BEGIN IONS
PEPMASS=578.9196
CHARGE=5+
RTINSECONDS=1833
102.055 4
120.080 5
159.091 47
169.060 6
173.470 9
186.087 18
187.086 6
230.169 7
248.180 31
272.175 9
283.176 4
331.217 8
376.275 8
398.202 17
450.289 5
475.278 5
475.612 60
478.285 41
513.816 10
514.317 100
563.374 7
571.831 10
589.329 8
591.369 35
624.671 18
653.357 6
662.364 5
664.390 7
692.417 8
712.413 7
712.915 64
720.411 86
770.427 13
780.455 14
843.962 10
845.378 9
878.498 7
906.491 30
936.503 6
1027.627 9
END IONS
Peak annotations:
| m/z | ion |
|---|---|
| 376.275 | y(1) |
| 664.390 | y(7) 2+ |
| 712.915 | y(8) 2+ |
| 475.612 | y(8) 3+ |
| 770.427 | y(9) 2+ |
| 843.962 | y(10) 2+ |
| 936.503 | y(12) 2+ |
| 624.671 | y(12) 3+ |
| 662.364 | y(13) 3+ |
| 331.217 | b(1) |
| 478.285 | b(2) |
| 591.369 | b(3) |
| 720.411 | b(4) |
| 906.491 | b(5) |
| 780.455 | y(5)-H2O |
| 450.289 | a(2) |
| 563.374 | a(3) |
| 692.417 | a(4) |
| 878.498 | a(5) |
| 186.087 | int GQ |
| 102.055 | imm. E |
| 120.080 | imm. F |
| 159.091 | imm. W |
| 230.169 | whole tag |
Best match: [TMT6plex]-TFIEWIGQFDPK[TMT6plex]D[Carbamidomethyl]PSTHK[TMT6plex] (tentative, 50%); or [TMT6plex]-TFIEWIGQFDPK[TMT6plex]DPSTH[Carbamidomethyl]K[TMT6plex] (doubtful, 25%)
Measured neutral mass: 2889.562 Da

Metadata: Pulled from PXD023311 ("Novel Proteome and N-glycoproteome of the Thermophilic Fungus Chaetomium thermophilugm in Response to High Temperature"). Derived from Thermochaetoides thermophila. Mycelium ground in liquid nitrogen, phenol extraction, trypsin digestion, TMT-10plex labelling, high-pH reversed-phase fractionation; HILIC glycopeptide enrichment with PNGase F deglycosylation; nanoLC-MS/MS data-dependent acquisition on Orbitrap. Sample conditions: strain: CGMCC 3.17990; material: mycelium; medium: CCM medium; time: 3 days growth; temperature: 30, 50 and 55 °C mixed in one TMT set; fraction: 2. The protease here was trypsin. Data were collected with HCD fragmentation on Q Exactive Plus.